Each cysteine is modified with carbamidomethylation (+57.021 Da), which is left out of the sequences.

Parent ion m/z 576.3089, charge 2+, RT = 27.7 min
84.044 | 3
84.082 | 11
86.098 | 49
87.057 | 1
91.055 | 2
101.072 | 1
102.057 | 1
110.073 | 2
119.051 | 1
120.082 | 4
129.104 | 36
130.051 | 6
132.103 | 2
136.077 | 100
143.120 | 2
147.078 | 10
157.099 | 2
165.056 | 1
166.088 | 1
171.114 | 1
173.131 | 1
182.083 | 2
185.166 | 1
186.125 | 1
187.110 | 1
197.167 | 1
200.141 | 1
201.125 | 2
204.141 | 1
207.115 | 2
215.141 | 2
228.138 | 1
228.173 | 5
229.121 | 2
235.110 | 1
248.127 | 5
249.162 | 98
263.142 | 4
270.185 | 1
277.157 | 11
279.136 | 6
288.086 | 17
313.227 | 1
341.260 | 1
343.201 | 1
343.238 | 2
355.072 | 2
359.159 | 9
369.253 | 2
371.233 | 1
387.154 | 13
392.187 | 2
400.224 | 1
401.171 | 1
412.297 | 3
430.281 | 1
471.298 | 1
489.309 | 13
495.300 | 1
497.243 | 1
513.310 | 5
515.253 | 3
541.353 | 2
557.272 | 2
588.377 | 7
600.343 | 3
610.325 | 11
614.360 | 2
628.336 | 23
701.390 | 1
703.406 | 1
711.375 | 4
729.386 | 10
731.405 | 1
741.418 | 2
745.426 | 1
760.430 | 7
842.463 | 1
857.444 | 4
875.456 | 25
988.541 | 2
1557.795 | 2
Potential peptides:
#1 YIDGDVKLTQ - 99%
Chemical formula: C51H82N12O18 | Theoretical neutral mass: 1150.5870 Da | Precursor error: +14.1 ppm | Share of listed intensity explained: 69% | Backbone bonds with an ion: 8 of 9 | Protein's organism: Schistosoma japonicum | Order taken from the database: K7-L8
Fragment ions: 84.044 Q-17 immonium, 84.082 K-17 immonium, 86.098 L/I immonium, 101.072 Q immonium, 130.051 y1-17, 136.077 Y immonium, 147.078 y1, 201.125 int. ID-28, 215.141 int. LT, 228.173 int. VK, 229.121 int. ID, 248.127 y2, 249.162 a2, 277.157 b2, 288.086 int. DGD, 341.260 int. VKL, 343.201 y3-18, 343.238 int. KLT, 387.154 int. DGDV, 392.187 b3, 400.224 int. GDVK, 401.171 int. IDGD, 471.298 y4-18, 489.309 y4, 588.377 y5, 703.406 y6, 760.430 y7, 857.444 y8-18, 875.456 y8, 988.541 y9

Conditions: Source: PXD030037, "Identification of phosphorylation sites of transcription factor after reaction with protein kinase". The sample was sourced from Malus domestica. Sample details: extract: in-gel chymotrypsin digest. The protease used was chymotrypsin. For these measurements the instrument was Q Exactive.